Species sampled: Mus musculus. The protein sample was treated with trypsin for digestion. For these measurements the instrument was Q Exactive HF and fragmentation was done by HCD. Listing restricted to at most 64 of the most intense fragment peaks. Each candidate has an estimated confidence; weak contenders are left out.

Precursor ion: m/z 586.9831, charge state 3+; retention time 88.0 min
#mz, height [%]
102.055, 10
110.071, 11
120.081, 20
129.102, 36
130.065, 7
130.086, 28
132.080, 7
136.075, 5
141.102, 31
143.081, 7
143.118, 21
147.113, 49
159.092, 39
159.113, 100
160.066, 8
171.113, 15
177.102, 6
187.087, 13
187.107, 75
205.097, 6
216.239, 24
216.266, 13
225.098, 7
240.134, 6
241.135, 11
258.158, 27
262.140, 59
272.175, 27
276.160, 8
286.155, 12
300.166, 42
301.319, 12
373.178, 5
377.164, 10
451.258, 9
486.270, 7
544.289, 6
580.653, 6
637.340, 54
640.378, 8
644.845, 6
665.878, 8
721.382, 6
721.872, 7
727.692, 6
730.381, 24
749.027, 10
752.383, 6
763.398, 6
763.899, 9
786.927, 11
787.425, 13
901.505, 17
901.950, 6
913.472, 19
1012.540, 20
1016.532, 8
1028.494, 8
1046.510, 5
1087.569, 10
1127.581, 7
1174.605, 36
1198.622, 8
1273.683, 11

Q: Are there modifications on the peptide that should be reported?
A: No reportable modification.

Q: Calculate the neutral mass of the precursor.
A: It is 1757.927 Da, since (m/z − 1.00728) × 3 gives that value.

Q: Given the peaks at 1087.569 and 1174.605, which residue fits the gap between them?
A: The difference is 87.036, which corresponds to serine (S), residue mass 87.032.

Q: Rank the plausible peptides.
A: SVLWVSADGLRVVDDK (prob. 0.99)

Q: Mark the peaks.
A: y1 at 147.113 | y2 at 262.140 | y3 at 377.164 | y8 at 901.505 | y8(2+) at 451.258 | y9 at 1016.532 | y10 at 1087.569 | y10(2+) at 544.289 | y11 at 1174.605 | y12 at 1273.683 | y12(2+) at 637.340 | y13(2+) at 730.381 | y14(2+) at 786.927 | b2 at 187.107 | b4 at 486.270 | y1-H2O at 129.102 | y1-NH3 at 130.086 | y13-H2O(2+) at 721.382 | y13-NH3(2+) at 721.872 | a2 at 159.113 | internal GL-CO at 143.118 | internal GL at 171.113 | internal WV-CO at 258.158 | internal WV at 286.155 | immonium W at 159.092 | y14(2+) isotope at 787.425

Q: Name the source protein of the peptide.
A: Numb-like protein (Numbl, O08919), residues 116 to 131.

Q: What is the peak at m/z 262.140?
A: Identity of m/z 262.140: y2 - the last 2 residues (DK), charge 1+.

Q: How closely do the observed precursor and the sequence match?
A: That is an error of -2.1 ppm, since the calculated m/z is 586.9843.

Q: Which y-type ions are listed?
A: y1, y2, y3, y8, y9, y10, y11, y12, y13 and y14.